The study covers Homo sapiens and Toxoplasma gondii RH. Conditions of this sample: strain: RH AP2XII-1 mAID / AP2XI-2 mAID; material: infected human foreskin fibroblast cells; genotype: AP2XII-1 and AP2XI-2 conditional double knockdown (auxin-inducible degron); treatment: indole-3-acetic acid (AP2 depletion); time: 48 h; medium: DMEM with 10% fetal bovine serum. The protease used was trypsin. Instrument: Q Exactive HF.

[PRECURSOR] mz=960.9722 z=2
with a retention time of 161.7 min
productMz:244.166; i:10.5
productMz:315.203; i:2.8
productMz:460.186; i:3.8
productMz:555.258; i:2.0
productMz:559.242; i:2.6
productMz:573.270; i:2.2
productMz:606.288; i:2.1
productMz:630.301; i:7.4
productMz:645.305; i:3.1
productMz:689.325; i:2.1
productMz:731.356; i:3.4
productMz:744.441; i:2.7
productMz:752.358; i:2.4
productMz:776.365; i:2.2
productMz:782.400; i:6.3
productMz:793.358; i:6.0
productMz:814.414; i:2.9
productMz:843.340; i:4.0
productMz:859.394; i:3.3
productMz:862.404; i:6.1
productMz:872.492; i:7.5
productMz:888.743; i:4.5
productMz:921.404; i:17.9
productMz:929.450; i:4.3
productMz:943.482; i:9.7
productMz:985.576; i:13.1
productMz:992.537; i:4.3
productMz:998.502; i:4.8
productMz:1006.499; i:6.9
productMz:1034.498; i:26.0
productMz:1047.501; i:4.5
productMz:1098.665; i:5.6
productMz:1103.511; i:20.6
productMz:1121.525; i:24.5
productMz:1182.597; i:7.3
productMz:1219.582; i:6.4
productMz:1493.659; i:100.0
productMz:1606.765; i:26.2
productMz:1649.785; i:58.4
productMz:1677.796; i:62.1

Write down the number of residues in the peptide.
Its length is 17 residues.

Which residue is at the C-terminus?
K = lysine.

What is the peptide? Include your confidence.
RDTGEAYQISWADLAPK
Conf.: 0.90
Other contenders: n/a

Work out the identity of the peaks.
244.166 = y2, 315.203 = y3, 1649.785 = y15, 559.242 = b5, 793.358 = b7, 921.404 = b8, 1034.498 = b9, 1121.525 = b10, 1493.659 = b13, 1606.765 = b14, 1677.796 = b15, 1103.511 = b10-H2O, 645.305 = b11-H2O^2, 1006.499 = a9, 460.186 = internal SWAD